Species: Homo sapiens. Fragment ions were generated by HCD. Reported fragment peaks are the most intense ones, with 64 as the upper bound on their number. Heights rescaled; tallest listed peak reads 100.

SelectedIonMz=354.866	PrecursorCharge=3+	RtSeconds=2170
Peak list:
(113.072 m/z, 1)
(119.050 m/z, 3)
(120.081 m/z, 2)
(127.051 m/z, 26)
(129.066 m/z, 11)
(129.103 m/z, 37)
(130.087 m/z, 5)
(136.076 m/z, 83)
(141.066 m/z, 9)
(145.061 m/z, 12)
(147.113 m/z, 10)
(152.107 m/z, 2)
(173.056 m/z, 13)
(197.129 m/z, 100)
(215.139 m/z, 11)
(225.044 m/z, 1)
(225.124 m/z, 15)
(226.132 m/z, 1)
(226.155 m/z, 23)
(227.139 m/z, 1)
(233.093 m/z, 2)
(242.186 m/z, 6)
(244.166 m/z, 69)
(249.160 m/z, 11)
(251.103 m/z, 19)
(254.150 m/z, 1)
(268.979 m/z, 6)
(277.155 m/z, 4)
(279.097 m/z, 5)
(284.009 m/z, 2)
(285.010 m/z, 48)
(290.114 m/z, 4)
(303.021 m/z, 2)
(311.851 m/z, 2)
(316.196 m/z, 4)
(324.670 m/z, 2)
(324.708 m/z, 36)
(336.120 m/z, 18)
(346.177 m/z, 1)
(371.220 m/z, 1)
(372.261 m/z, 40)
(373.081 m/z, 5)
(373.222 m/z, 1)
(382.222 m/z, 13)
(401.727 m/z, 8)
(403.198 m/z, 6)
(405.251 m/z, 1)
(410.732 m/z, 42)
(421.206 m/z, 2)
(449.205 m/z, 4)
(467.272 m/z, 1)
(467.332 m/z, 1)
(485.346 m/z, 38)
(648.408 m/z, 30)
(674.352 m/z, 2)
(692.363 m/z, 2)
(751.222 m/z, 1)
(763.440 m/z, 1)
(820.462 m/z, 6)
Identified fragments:
- y1 +K, 147.113
- y2 +P, 244.166
- y3 +K, 372.261
- y4 +L, 485.346
- y5 +Y, 648.408
- y5++, 324.708
- y6 +D, 763.440
- y6++, 382.222
- y7 +G, 820.462
- y7++, 410.732
- y8++ +L, 467.272
- y8+++, 311.851
- y1-H2O, 129.103
- y1-NH3, 130.087
- y2-H2O, 226.155
- y2-NH3, 227.139
- y4-H2O, 467.332
- y5-NH3++, 316.196
- y7-H2O++, 401.727
- b2-H2O, 225.124
- a2, 215.139
- GD-CO internal, 145.061
- GD internal, 173.056
- LK internal, 242.186
- YL-CO internal, 249.160
- DY-CO internal, 251.103
- YL internal, 277.155
- DY internal, 279.097
- GDY internal, 336.120
- YLK internal, 405.251
- LGDY internal, 449.205
- immonium Y, 136.076
Ranking:
- ELGDYLKPK (confident)
PTMs: none
Molecular formula: C49H79N11O15
Calculated monoisotopic mass: 1061.5757 Da
Backbone bonds with an ion: 8 of 8
Source protein: Large ribosomal subunit protein mL46 (MRPL46, Q9H2W6)
Position in protein: 259-267
Organism: Homo sapiens
Measured neutral mass: 1061.576 Da
Residues whose order the peaks leave open: none